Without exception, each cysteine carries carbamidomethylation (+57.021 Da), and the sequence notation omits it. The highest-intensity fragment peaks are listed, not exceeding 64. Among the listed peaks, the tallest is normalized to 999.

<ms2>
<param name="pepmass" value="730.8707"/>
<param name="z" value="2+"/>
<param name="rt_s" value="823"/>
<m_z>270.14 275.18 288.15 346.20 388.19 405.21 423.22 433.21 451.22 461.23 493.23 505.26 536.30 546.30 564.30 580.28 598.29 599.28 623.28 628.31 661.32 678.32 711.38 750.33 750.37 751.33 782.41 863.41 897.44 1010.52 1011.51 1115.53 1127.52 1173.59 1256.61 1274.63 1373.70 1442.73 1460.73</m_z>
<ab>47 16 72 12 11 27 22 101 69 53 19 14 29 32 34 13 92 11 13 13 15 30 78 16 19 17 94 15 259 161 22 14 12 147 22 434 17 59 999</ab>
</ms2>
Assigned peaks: 346.20 = y3 +AQK | 461.23 = y4 +D | 598.29 = y5 +H | 711.38 = y6 +I | 782.41 = y7 +A | 897.44 = y8 +D | 1010.52 = y9 +I | 1173.59 = y10 +Y | 1274.63 = y11 +T | 1373.70 = y12 +V | 288.15 = b3 +SVT | 451.22 = b4 +Y | 564.30 = b5 +I | 750.37 = b7 +DA | 1115.53 = b10 +IHD | 580.28 = y5-H2O | 1256.61 = y11-H2O | 270.14 = b3-H2O | 433.21 = b4-H2O | 546.30 = b5-H2O | 661.32 = b6-H2O | 423.22 = a4 | 536.30 = a5 | 1460.73 = precursor | 493.23 = internal TYID
Sequence: SVTYIDAIHDAQK (prob. 99%)
Formula: C64H101N17O22 | Calculated monoisotopic mass: 1459.7307 Da | Matched intensity: 91% | Cleavages seen: 10 of 12 | Protein: Transketolase central region (Amuc_0886, B2UQI4) | Position in protein: 2-14 | Organism: Akkermansia muciniphila | Neutral mass: 1459.727 Da | Residues the ladder does not order: A11-K13

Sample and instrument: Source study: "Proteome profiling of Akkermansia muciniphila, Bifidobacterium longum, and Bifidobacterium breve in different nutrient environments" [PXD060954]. Derived from Akkermansia muciniphila ATCC BAA-835. Proteolytic enzyme: trypsin. What were the spectra measured on? timsTOF Pro.